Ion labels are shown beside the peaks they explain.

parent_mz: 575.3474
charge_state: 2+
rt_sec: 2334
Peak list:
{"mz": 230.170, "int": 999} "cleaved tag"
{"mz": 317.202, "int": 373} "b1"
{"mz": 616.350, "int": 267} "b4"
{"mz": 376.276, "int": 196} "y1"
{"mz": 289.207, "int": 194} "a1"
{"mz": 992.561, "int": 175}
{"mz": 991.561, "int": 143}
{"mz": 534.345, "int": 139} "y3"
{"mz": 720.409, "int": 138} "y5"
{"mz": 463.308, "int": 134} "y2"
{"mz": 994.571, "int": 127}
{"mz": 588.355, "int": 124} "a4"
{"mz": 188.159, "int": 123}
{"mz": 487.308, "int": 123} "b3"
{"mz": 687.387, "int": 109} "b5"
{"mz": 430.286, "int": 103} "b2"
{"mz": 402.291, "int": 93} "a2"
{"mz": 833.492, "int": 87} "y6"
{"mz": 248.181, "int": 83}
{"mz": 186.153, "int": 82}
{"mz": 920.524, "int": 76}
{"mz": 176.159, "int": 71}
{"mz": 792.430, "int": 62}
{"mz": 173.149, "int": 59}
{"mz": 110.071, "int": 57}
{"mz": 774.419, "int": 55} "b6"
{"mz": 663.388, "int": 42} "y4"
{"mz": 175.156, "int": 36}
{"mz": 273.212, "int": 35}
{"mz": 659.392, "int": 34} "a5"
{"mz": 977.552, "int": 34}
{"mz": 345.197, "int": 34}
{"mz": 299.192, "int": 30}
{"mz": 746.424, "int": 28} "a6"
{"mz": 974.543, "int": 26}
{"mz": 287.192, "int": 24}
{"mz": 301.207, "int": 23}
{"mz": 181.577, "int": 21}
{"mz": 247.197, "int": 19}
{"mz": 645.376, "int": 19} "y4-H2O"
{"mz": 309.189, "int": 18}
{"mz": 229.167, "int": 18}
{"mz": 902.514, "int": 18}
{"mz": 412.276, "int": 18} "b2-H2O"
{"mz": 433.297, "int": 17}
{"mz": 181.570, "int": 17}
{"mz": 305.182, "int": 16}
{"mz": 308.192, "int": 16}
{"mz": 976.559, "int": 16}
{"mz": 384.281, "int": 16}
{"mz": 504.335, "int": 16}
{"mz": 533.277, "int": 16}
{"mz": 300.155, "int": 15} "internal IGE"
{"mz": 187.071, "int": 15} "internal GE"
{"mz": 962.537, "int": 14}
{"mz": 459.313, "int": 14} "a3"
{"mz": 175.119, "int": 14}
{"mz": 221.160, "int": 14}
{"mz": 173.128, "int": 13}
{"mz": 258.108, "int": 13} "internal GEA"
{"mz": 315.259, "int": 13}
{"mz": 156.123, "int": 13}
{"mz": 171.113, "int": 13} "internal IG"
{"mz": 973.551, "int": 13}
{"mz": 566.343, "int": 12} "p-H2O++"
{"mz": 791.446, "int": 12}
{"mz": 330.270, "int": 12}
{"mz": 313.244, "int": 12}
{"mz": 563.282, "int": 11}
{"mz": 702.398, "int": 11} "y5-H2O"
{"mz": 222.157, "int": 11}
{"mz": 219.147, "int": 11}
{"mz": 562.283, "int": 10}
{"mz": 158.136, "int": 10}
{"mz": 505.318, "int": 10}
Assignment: (+229.16)-SIGEASK(+229.16)
How sure: low, 50%
Runners-up: (+229.16)-SLGEASK(+229.16) (low, 50%)
Precursor neutral mass: 1148.680 Da

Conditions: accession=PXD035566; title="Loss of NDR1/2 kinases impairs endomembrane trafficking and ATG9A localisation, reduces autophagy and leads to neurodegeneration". Organism of origin: Mus musculus. Recorded for this sample: strain: C57BL/6J background; material: hippocampus; time: postnatal day 20; extract: total proteome (phospho-enrichment flow-through), high-pH reversed-phase fraction; tmt mix: 5 control and 5 Ndr1/2 double knockout hippocampi; fraction: high-pH fraction 4. Proteolysis: trypsin. Precursors were fragmented using HCD; instrument: Orbitrap Eclipse.